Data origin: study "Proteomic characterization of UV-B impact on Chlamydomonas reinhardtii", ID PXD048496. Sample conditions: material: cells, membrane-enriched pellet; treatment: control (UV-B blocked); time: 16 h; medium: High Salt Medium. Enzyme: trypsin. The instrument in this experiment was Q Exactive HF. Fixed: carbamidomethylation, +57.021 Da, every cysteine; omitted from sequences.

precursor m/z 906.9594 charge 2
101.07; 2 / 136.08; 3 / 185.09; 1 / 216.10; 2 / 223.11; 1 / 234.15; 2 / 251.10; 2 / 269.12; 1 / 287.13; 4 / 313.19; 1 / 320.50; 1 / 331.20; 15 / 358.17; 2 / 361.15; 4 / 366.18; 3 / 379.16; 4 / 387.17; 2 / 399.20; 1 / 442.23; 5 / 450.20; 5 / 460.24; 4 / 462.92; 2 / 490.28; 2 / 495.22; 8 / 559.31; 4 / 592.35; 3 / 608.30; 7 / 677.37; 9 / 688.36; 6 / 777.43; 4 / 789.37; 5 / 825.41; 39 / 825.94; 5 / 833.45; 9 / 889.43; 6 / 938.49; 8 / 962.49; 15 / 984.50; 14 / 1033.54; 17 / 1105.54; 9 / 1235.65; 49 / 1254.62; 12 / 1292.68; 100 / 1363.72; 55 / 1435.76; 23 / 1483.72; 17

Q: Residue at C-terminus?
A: Lysine, K.

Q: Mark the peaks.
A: 234.15: y2 | 331.20: y3 | 460.24: y4 | 559.31: y5 | 688.36: y6 | 825.41: y7 | 938.49: y8 | 1235.65: y11 | 1292.68: y12 | 1363.72: y13 | 251.10: b2 | 379.16: b3 | 450.20: b4 | 1254.62: b12 | 313.19: y3-H2O | 442.23: y4-H2O | 361.15: b3-H2O | 223.11: a2 | 185.09: int PS | 216.10: int SQ | 269.12: int SQA-H2O | 287.13: int SQA | 366.18: int HEV | 495.22: int HEVE | 101.07: imm. Q | 136.08: imm. Y

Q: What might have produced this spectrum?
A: YSQAAGPSLIHEVEPSK
Confidence: 99%
Not ruled out: nothing close

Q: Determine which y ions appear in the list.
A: y2, y3, y4, y5, y6, y7, y8, y11, y12 and y13.

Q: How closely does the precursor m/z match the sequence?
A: Taking 906.9600 as the calculated m/z, the error equals -0.6 ppm.